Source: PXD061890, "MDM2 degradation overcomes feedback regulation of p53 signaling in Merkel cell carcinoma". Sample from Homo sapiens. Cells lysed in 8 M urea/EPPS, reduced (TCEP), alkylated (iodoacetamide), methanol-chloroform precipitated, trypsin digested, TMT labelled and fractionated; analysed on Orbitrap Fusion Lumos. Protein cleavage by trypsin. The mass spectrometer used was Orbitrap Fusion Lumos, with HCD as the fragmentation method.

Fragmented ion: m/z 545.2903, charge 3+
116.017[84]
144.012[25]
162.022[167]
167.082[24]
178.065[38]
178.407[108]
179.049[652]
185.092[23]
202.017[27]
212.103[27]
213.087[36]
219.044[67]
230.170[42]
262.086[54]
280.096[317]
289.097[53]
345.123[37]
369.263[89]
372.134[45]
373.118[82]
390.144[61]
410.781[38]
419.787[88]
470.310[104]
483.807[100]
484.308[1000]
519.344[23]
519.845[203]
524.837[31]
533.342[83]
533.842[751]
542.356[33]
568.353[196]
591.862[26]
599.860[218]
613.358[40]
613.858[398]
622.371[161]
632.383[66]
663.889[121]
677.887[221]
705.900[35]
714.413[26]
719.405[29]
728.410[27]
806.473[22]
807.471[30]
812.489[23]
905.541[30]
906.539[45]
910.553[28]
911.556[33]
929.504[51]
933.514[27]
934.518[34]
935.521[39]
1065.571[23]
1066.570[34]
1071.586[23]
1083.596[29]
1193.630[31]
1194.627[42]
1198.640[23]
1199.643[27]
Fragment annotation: 179.049 y1; 262.086 y2-H2O; 280.096 y2; 289.097 C(+57.02)Q internal; 369.263 b1²⁺; 390.144 y3-H2O; 410.781 b2-H2O²⁺; 419.787 b2²⁺; 484.308 b3²⁺; 524.837 b4-H2O²⁺; 533.842 b4²⁺; 613.858 b5²⁺; 677.887 b6²⁺; 719.405 b7-H2O²⁺; 728.410 b7²⁺
Plausible peptides:
1. (+304.21)-K(+304.21)TEVC(+57.02)QTC(+57.02) (confident, 99%)
PTMs: a TMTpro tag on the N-terminus, a TMTpro tag on K1, carbamidomethylation on C5 and carbamidomethylation on C8 | Calculated monoisotopic mass: 1632.8461 Da | Precursor mass error: +1.8 ppm | Share of listed intensity explained: 57% | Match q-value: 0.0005 | Source protein: Pre-mRNA-splicing factor RBM22 (RBM22, Q9NW64) | Taxon: Homo sapiens